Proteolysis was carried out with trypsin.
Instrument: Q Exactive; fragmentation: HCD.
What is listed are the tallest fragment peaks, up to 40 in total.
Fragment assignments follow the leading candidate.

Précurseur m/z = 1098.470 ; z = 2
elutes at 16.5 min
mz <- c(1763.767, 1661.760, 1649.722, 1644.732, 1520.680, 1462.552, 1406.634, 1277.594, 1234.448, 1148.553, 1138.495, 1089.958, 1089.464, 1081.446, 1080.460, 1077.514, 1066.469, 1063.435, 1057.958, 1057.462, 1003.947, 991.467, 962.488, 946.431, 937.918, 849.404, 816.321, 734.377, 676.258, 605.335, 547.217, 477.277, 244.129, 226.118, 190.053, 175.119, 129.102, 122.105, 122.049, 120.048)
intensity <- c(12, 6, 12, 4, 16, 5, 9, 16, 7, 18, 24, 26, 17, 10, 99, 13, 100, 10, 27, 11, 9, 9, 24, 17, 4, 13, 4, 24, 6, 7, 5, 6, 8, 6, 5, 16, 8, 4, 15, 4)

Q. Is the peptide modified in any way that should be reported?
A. Yes - acetylation on the N-terminus and oxidation on M1.

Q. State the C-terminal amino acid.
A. Arginine, i.e. R.

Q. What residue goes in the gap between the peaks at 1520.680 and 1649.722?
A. That is a gap of 129.042, so it matches glutamate (E) (residue mass 129.043).

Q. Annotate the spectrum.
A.
y1	175.119
y4	477.277
y5	605.335
y6	734.377
y7	849.404
y8	962.488
y9	1077.514
y10	1148.553
y11	1277.594
y12	1406.634
y13	1520.680
y14	1649.722
y15	1763.767
y16(2+)	946.431
y17(2+)	1003.947
b1	190.053
b4	547.217
b5	676.258
b10	1234.448
b12	1462.552
y16-NH3(2+)	937.918
precursor-CH4SO(2+)	1066.469
precursor-H2O(2+)	1089.464
precursor-NH3(2+)	1089.958
int(DK)	244.129

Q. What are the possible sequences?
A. [Acetyl]-M[Oxidation]DKNENEEADLDEQSSKR, 99%

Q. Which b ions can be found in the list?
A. b1, b4, b5, b10 and b12.

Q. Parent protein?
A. Protein phosphatase 1 regulatory subunit 12B (PPP1R12B, O60237), residues 775 to 792.

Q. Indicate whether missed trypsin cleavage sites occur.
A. 2: after K3 and K17.

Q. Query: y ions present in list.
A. y1, y4, y5, y6, y7, y8, y9, y10, y11, y12, y13, y14, y15, y16 and y17.